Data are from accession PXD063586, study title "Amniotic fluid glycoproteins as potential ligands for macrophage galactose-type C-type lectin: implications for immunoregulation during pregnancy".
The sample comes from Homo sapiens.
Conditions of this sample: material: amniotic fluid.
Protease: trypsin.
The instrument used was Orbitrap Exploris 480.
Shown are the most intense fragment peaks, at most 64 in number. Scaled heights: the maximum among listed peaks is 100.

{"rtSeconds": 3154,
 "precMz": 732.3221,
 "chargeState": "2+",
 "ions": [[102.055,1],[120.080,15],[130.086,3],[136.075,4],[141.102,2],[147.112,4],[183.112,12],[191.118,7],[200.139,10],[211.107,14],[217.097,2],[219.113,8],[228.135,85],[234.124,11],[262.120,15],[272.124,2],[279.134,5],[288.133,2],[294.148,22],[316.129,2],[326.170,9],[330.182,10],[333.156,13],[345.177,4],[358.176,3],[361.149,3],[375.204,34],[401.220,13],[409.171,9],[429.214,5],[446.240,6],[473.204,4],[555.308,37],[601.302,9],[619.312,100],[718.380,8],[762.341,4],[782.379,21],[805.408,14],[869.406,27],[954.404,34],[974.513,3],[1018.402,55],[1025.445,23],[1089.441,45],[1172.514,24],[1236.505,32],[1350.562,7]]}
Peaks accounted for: imm. F (120.080) | y1-NH3 (130.086) | imm. Y (136.075) | y1 (147.112) | internal-FA-CO (191.118) | a2 (200.139) | b2-NH3 (211.107) | internal-FA (219.113) | b2 (228.135) | internal-NF-CO (234.124) | internal-NF (262.120) | y2 (294.148) | internal-PLD (326.170) | internal-NFA (333.156) | y3-CH4SO (345.177) | b3-NH3 (358.176) | b3 (375.204) | y3 (409.171) | b4-NH3 (429.214) | b4 (446.240) | internal-PLDM[Oxidation] (473.204) | y5-H2O (601.302) | y5 (619.312) | y6-CH4SO (718.380) | y6 (782.379) | y7-CH4SO (805.408) | y7 (869.406) | y8-CH4SO (954.404) | y8 (1018.402) | y9-CH4SO (1025.445) | y9 (1089.441) | y10-CH4SO (1172.514) | y10 (1236.505) | y11 (1350.562)
Sequences that fit:
* INFAC[Methylthio]SYPLDM[Oxidation]K [firm, 99%]
Monoisotopic mass: 1462.6295 Da | Share of listed intensity explained: 88% | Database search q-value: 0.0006 | Species: Homo sapiens | Measured neutral mass: 1462.630 Da